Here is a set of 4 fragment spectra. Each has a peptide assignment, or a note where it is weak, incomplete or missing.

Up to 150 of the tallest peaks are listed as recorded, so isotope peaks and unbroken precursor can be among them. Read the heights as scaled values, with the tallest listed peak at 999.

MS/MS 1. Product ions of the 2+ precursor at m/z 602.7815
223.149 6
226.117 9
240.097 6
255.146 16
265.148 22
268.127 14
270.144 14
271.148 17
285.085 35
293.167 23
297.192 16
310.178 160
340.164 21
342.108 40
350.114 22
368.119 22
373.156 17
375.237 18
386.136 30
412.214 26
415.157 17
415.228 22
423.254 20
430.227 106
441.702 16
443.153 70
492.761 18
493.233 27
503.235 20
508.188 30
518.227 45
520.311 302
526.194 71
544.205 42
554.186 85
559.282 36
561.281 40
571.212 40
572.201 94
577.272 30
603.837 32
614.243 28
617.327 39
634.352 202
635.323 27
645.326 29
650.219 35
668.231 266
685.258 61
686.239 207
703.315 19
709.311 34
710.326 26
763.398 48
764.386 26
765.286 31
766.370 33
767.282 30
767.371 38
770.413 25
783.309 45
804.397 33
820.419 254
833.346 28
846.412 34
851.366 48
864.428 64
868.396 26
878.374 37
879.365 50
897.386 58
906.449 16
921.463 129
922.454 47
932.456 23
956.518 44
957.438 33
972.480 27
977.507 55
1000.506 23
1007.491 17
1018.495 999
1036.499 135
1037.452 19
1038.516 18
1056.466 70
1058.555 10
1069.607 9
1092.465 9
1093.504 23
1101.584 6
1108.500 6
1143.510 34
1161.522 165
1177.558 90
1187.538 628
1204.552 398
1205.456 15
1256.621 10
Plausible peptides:
1. WD(-18.01)TGENPIYK (confidence 85%)
Formula: C56H77N13O17; Theoretical neutral mass: 1203.5560 Da; Matched intensity: 39%; Observed mass: 1203.548 Da; Order not shown by the fragments: Y9-K10
Ion assignments: 310.178 = y_2+ | 423.254 = y_3+ | 520.311 = y_4+ | 634.352 = y_5+ | 763.398 = y_6+ | 820.419 = y_7+ | 921.463 = y_8+ | 1018.495 = y_9+ | 571.212 = b_5+ | 685.258 = b_6+ | 617.327 = y_5-NH3+ | 668.231 = b_6-NH3+ | 765.286 = b_7-NH3+ | 878.374 = b_8-NH3+

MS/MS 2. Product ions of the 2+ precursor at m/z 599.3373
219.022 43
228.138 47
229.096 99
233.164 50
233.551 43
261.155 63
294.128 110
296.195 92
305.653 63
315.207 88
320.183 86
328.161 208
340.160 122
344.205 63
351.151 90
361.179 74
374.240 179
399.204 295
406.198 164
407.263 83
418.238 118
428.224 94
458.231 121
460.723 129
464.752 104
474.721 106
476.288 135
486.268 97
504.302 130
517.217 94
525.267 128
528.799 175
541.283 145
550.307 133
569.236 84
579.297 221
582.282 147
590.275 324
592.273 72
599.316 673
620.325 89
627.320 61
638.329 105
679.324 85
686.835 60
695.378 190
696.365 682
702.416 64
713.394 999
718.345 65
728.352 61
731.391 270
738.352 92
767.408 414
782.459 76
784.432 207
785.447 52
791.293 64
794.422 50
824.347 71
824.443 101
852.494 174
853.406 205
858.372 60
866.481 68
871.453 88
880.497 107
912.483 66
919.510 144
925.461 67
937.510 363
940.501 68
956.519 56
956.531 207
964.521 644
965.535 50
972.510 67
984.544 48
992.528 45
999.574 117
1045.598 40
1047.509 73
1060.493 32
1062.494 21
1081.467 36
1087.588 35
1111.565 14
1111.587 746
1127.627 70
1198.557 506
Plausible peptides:
1. LFAVAPN(-17.03)QNLK (confidence 25%)
2. LFAVAPNQ(-17.03)NLK (confidence 20%)
Positional isomers that this scan does not fully resolve.
Observed mass: 1196.660 Da
Ion assignments (top candidate): 374.240 = y_3+ | 767.408 = y_7+ | 866.481 = y_8+ | 937.510 = y_9+ | 261.155 = b_2+ | 696.365 = b_7+ | 824.443 = b_8+ | 582.282 = y_5-NH3+ | 233.164 = a_2+

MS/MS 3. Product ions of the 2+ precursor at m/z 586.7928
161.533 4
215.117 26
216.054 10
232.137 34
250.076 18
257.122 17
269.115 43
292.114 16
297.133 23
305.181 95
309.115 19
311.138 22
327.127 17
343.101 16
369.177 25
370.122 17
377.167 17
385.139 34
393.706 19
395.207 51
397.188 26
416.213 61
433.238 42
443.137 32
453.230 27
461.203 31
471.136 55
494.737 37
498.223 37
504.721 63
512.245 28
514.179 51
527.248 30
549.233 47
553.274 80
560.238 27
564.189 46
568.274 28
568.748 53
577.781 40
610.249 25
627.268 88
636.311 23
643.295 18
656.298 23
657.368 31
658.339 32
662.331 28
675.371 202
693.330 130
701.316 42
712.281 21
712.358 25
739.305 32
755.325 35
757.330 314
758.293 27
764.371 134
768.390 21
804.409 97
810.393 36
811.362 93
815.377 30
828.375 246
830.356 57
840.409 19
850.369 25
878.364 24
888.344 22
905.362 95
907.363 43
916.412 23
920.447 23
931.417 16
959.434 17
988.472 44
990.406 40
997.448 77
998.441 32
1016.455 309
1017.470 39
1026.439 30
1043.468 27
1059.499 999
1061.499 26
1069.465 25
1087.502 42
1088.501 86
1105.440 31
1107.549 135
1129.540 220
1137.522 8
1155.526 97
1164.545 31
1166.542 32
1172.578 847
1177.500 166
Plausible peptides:
1. IAS(-18.01)DEEIQGTK (confidence 35%)
2. IASD(-18.01)EEIQGTK (confidence 35%)
3. IASDE(-18.01)EIQGTK (confidence 20%)
Positional isomers that this scan does not fully resolve.
Observed mass: 1171.571 Da
Ion assignments (top candidate): 305.181 = y_3+ | 433.238 = y_4+ | 675.371 = y_6+ | 804.409 = y_7+ | 988.472 = y_9+ | 494.737 = y_9++ | 1059.499 = y_10+ | 369.177 = b_4+ | 498.223 = b_5+ | 627.268 = b_6+ | 416.213 = y_4-NH3+ | 657.368 = y_6-H2O+ | 658.339 = y_6-NH3+ | 393.706 = y_7-H2O++ | 577.781 = p-H2O++ | 1172.578 = p+ | 385.139 = internal AS(-18.01)DE

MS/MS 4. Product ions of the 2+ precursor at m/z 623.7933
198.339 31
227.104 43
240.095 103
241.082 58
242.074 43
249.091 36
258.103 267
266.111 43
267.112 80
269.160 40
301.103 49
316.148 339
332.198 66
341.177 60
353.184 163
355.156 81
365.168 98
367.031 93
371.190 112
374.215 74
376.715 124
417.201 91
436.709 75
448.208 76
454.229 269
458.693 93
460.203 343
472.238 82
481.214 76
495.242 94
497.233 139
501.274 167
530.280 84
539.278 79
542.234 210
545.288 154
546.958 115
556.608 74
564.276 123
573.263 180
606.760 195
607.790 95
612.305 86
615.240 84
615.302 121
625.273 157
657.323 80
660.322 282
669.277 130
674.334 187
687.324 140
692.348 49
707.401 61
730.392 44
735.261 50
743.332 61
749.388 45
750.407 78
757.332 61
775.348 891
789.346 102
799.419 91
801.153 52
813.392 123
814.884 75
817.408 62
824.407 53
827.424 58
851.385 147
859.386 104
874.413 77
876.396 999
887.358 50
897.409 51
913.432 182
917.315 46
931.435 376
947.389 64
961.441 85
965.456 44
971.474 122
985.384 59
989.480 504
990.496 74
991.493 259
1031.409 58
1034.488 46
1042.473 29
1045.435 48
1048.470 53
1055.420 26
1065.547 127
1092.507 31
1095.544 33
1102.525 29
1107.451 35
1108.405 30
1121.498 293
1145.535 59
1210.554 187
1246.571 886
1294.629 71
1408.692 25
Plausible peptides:
1. EQLTN(+0.98)DKTPEA (confidence 99%)
Formula: C51H83N13O23; Theoretical neutral mass: 1245.5725 Da; Matched intensity: 48%; Observed mass: 1245.572 Da; Order not shown by the fragments: E1-Q2, P9-A11
Ion assignments: 316.148 = y_3+ | 417.201 = y_4+ | 545.288 = y_5+ | 660.322 = y_6+ | 775.348 = y_7+ | 876.396 = y_8+ | 989.480 = y_9+ | 495.242 = y_9++ | 258.103 = b_2+ | 371.190 = b_3+ | 472.238 = b_4+ | 931.435 = b_8+ | 757.332 = y_7-H2O+ | 971.474 = y_9-H2O+ | 240.095 = b_2-H2O+ | 241.082 = b_2-NH3+ | 353.184 = b_3-H2O+ | 454.229 = b_4-H2O+ | 913.432 = b_8-H2O+ | 1246.571 = p+ | 460.203 = internal TN(+0.98)DK

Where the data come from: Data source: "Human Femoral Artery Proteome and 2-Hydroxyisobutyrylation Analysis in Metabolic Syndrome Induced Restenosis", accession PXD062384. The biological material was derived from Homo sapiens. The study examines how metabolic syndrome relates to restenosis after stenting in peripheral arterial disease, profiling the proteome and lysine 2-hydroxyisobutyrylation (Khib) in human femoral artery tissue. Whole-proteome and Khib-modified peptide analyses were performed on restenotic vessels from patients with and without metabolic syndrome. The digest was prepared with trypsin. The peptides were measured on timsTOF Pro. Processing: isotope clusters collapsed and converted to charge 1; other peaks left as measured.